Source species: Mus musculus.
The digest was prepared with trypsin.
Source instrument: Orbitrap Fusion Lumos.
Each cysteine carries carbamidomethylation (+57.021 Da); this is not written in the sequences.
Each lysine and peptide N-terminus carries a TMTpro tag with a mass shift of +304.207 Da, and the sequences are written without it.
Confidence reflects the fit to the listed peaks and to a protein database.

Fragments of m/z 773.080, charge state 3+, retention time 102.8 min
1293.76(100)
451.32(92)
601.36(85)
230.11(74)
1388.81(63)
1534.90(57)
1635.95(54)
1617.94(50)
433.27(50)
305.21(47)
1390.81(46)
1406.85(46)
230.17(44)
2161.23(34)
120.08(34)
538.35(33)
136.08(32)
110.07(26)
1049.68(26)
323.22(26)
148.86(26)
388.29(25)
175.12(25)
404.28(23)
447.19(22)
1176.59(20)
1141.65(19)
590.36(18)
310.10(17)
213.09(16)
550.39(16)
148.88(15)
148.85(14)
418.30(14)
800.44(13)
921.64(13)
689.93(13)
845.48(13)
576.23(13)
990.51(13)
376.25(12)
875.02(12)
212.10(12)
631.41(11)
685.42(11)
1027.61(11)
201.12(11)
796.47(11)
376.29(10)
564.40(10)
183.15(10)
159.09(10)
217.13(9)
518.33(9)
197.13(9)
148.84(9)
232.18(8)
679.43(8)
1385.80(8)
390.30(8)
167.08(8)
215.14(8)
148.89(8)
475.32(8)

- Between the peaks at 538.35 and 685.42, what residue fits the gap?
  The difference is 147.07, which corresponds to phenylalanine (F), residue mass 147.07.

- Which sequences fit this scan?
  {"QPAPFSDEIEVDFSK": "99%"}

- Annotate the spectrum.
  imm(F) at 120.08, whole tag at 305.21, b1 at 433.27, int PFSD at 447.19, y1 at 451.32, y2 at 538.35, int PFSDE at 576.23, b3 at 601.36, y3 at 685.42, y4 at 800.44, b5 at 845.48, b8 at 1176.59

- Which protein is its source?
  Choline-phosphate cytidylyltransferase A (Pcyt1a, P49586), residues 43 to 57.

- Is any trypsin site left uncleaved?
  Count: 0.

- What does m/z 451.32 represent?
  The identity of the m/z 451.32 peak is y1: the last residue (K), charge 1+.